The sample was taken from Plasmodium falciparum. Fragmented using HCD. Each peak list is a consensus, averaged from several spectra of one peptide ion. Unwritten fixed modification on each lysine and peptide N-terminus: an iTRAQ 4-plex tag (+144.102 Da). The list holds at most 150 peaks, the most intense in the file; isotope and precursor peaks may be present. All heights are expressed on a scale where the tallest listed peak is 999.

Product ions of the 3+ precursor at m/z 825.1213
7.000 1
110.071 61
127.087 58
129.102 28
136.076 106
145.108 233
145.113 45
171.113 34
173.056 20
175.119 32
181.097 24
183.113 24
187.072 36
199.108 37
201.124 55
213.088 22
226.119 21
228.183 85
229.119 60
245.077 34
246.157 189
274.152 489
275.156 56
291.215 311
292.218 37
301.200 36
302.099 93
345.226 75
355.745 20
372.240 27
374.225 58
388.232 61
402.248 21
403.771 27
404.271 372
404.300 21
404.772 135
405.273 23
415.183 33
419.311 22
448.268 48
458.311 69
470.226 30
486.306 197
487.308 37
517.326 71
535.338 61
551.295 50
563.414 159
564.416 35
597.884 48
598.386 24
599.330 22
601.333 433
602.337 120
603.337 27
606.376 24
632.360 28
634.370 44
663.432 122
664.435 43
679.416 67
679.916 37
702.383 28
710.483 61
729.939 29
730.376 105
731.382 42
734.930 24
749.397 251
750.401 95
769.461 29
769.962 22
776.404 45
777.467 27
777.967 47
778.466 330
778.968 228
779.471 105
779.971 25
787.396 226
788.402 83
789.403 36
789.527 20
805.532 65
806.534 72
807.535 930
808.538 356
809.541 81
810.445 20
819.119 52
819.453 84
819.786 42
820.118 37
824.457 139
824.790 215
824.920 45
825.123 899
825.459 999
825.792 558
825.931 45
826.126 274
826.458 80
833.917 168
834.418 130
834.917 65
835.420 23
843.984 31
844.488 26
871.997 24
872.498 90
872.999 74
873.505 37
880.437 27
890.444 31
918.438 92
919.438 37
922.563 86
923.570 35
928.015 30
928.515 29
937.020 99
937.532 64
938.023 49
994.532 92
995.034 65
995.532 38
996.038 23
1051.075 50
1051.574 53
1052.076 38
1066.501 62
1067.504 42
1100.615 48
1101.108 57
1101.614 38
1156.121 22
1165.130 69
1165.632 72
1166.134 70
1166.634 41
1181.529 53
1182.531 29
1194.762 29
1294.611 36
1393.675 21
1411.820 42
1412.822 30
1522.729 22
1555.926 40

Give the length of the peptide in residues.
The peptide has 16 residues.

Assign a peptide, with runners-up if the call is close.
EVLDEGMPTYKDPFKK (prob. 99%)

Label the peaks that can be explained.
136.08 imm. Y, 145.11 whole tag, 171.11 internal PT-CO, 181.10 internal PT-H2O, 187.07 internal EG, 199.11 internal PT, 201.12 internal LD-CO, 213.09 internal DP, 229.12 internal LD, 245.08 internal DE, 246.16 a(1), 274.15 b(1), 275.16 b(1) M+1, 291.22 y(1), 292.22 y(1) M+1, 302.10 internal DEG, 345.23 a(2), 355.75 y(3)++, 388.23 internal KD, 404.27 y(4)++, 404.77 y(4)++ M+1, 405.27 y(4)++ M+2, 415.18 internal LDEG, 458.31 a(3), 486.31 b(3), 487.31 b(3) M+1, 517.33 internal PFK, 551.30 internal YKD, 563.41 y(2), 564.42 y(2) M+1, 597.88 y(6)++, 598.39 y(6)++ M+1, 601.33 b(4), 602.34 b(4) M+1, 603.34 b(4) M+2, 632.36 internal KDPF, 634.37 internal PTYK, 679.42 y(7)++, 679.92 y(7)++ M+1, 702.38 a(5), 710.48 y(3), 729.94 y(8)++, 730.38 b(5), 731.38 b(5) M+1, 749.40 internal PTYKD, 750.40 internal PTYKD M+1, 769.46 y(9)-H2O++, 769.96 y(9)-H2O++ M+1, 776.40 b(11)++, 778.47 y(9)++, 778.97 y(9)++ M+1, 779.47 y(9)++ M+2, 779.97 y(9)++ M+3, 787.40 b(6), 788.40 b(6) M+1, 789.40 b(6) M+2, 789.53 y(4)-H2O, 807.54 y(4), 808.54 y(4) M+1, 809.54 y(4) M+2, 819.12 p-H2O+++, 819.45 p-H2O+++ M+1, 819.79 p-H2O+++ M+2, 820.12 p-H2O+++ M+3, 825.12 p+++, 825.46 p+++ M+1, 825.79 p+++ M+2, 826.13 p+++ M+3, 833.92 b(12)++, 834.42 b(12)++ M+1, 834.92 b(12)++ M+2, 835.42 b(12)++ M+3, 843.98 y(10)++, 844.49 y(10)++ M+1, 872.50 y(11)++, 873.00 y(11)++ M+1, 873.51 y(11)++ M+2, 890.44 a(7), 918.44 b(7), 919.44 b(7) M+1, 922.56 y(5), 923.57 y(5) M+1, 928.02 y(12)-H2O++, 928.52 y(12)-H2O++ M+1, 937.02 y(12)++, 937.53 y(12)++ M+1, 938.02 y(12)++ M+2, 994.53 y(13)++, 995.03 y(13)++ M+1, 995.53 y(13)++ M+2, 996.04 y(13)++ M+3, 1051.08 y(14)++, 1051.57 y(14)++ M+1, 1052.08 y(14)++ M+2, 1100.62 y(15)++, 1101.11 y(15)++ M+1, 1101.61 y(15)++ M+2, 1194.76 y(6), 1555.93 y(9)

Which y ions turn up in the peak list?
y1, y2, y3, y4, y5, y6, y7, y8, y9, y10, y11, y12, y13, y14 and y15.

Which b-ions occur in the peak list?
b1, b3, b4, b5, b6, b7, b11 and b12.